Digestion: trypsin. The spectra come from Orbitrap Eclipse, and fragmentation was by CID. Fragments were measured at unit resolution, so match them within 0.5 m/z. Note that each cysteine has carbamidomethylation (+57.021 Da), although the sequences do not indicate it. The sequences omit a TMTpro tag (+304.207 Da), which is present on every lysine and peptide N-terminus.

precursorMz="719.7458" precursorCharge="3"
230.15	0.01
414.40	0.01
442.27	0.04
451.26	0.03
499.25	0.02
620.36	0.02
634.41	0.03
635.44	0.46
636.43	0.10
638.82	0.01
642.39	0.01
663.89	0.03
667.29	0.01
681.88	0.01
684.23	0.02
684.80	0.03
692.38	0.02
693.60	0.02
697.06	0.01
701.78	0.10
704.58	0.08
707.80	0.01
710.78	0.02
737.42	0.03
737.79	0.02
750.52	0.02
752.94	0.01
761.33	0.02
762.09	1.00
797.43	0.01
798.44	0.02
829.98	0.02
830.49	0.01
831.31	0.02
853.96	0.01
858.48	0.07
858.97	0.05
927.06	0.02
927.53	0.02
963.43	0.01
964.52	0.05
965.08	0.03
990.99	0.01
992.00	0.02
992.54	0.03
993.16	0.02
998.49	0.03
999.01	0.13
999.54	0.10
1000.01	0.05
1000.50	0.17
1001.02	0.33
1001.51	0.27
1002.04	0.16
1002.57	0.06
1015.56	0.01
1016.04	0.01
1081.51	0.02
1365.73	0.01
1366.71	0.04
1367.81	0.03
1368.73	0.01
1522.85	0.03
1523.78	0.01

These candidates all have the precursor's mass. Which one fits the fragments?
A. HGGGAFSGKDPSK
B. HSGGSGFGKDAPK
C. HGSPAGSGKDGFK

(A)

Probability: 99%
Marked peaks: 442.27 [b1] | 635.44 [y3] | 636.43 [y3 13C] | 663.89 [y7(2+)] | 704.58 [b9(2+)] | 737.42 [y8(2+)] | 750.52 [y4] | 762.09 [b10(2+)] | 858.48 [y12(2+)] | 1522.85 [b10] | 1523.78 [b10 13C]